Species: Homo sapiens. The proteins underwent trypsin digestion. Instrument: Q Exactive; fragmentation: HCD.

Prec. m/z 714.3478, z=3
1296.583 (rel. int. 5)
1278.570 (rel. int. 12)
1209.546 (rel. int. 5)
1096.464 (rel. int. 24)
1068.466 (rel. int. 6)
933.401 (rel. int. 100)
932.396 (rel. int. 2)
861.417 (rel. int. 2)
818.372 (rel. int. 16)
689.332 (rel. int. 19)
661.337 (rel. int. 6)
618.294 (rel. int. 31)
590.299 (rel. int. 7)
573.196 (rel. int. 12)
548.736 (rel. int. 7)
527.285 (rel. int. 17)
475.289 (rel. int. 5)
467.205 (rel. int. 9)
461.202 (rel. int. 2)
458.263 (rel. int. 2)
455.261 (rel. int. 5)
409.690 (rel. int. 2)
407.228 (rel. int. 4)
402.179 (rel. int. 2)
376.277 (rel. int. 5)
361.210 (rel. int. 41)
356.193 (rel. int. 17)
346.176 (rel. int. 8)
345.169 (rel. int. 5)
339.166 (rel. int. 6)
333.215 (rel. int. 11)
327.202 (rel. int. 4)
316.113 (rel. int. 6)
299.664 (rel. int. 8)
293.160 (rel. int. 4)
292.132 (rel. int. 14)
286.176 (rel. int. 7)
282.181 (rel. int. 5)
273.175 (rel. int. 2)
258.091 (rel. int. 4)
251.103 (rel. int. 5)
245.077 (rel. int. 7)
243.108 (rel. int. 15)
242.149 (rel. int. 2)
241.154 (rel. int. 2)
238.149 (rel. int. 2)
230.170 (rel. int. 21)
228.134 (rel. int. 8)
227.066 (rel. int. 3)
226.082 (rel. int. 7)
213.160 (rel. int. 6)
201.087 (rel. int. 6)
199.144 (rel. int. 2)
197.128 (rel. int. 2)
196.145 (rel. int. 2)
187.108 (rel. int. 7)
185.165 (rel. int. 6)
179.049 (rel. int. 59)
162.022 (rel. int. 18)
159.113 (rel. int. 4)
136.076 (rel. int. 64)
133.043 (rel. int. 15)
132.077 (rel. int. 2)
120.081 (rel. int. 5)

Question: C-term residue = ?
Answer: Cysteine, written C.

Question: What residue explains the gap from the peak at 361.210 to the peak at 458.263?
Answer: The residue mass of proline (P) is 97.053, which matches the gap of 97.053.

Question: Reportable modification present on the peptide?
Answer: Yes, the following: a TMT 6/10/11-plex tag on the N-terminus, carbamidomethylation on C3 and carbamidomethylation on C16.

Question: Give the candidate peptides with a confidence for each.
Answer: [TMT6plex]-MPC[Carbamidomethyl]AEDYLSVVLNQLC[Carbamidomethyl]
Est. probability: 99%

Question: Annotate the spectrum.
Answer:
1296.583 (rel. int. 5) b9
1278.570 (rel. int. 12) b9-H2O
1209.546 (rel. int. 5) b8
1096.464 (rel. int. 24) b7
1068.466 (rel. int. 6) a7
933.401 (rel. int. 100) b6
932.396 (rel. int. 2) unassigned
861.417 (rel. int. 2) unassigned
818.372 (rel. int. 16) b5
689.332 (rel. int. 19) b4
661.337 (rel. int. 6) a4
618.294 (rel. int. 31) b3
590.299 (rel. int. 7) a3
573.196 (rel. int. 12) int(PC[Carbamidomethyl]AED)
548.736 (rel. int. 7) unassigned
527.285 (rel. int. 17) unassigned
475.289 (rel. int. 5) unassigned
467.205 (rel. int. 9) unassigned
461.202 (rel. int. 2) unassigned
458.263 (rel. int. 2) b2
455.261 (rel. int. 5) int(VLNQ)
409.690 (rel. int. 2) unassigned
407.228 (rel. int. 4) unassigned
402.179 (rel. int. 2) y3-H2O
376.277 (rel. int. 5) unassigned
361.210 (rel. int. 41) b1
356.193 (rel. int. 17) int(LNQ)
346.176 (rel. int. 8) unassigned
345.169 (rel. int. 5) unassigned
339.166 (rel. int. 6) unassigned
333.215 (rel. int. 11) a1
327.202 (rel. int. 4) int(VLN)
316.113 (rel. int. 6) int(AED)
299.664 (rel. int. 8) unassigned
293.160 (rel. int. 4) unassigned
292.132 (rel. int. 14) y2
286.176 (rel. int. 7) int(SVV)
282.181 (rel. int. 5) unassigned
273.175 (rel. int. 2) unassigned
258.091 (rel. int. 4) int(PC[Carbamidomethyl])
251.103 (rel. int. 5) unassigned
245.077 (rel. int. 7) int(ED)
243.108 (rel. int. 15) int(NQ)
242.149 (rel. int. 2) int(QL)
241.154 (rel. int. 2) unassigned
238.149 (rel. int. 2) unassigned
230.170 (rel. int. 21) whole tag
228.134 (rel. int. 8) int(LN)
227.066 (rel. int. 3) int(ED-H2O)
226.082 (rel. int. 7) unassigned
213.160 (rel. int. 6) int(VL)
201.087 (rel. int. 6) int(AE)
199.144 (rel. int. 2) int(VV)
197.128 (rel. int. 2) unassigned
196.145 (rel. int. 2) unassigned
187.108 (rel. int. 7) int(SV)
185.165 (rel. int. 6) int(VL-CO)
179.049 (rel. int. 59) y1
162.022 (rel. int. 18) unassigned
159.113 (rel. int. 4) int(SV-CO)
136.076 (rel. int. 64) imm(Y)
133.043 (rel. int. 15) imm(C(cam))
132.077 (rel. int. 2) unassigned
120.081 (rel. int. 5) unassigned

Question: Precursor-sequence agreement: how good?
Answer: The theoretical value, m/z 714.3475, yields a relative error of +0.5 ppm.

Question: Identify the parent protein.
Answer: Albumin (ALB, P02768), residues 470 to 485.